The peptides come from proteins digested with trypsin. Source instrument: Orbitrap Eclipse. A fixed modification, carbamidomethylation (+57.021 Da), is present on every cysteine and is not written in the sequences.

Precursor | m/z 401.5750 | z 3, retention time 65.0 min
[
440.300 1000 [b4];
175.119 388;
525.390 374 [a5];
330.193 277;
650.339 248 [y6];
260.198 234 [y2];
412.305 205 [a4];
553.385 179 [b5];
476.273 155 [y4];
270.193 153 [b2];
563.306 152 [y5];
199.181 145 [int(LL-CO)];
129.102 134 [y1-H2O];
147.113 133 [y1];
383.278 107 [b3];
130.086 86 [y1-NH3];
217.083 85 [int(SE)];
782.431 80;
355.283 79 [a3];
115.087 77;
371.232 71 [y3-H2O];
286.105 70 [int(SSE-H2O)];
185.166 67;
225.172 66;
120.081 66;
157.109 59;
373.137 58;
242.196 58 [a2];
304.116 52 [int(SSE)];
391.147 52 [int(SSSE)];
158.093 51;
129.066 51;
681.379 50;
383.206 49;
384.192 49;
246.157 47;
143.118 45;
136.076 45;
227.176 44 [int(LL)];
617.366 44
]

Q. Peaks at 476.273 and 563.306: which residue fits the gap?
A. The spacing comes out at 87.033. That corresponds to serine (S), residue mass 87.032.

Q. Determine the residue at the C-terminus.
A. K (lysine).

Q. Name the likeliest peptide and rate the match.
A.
- RLLGLSSSELK (prob. 99%)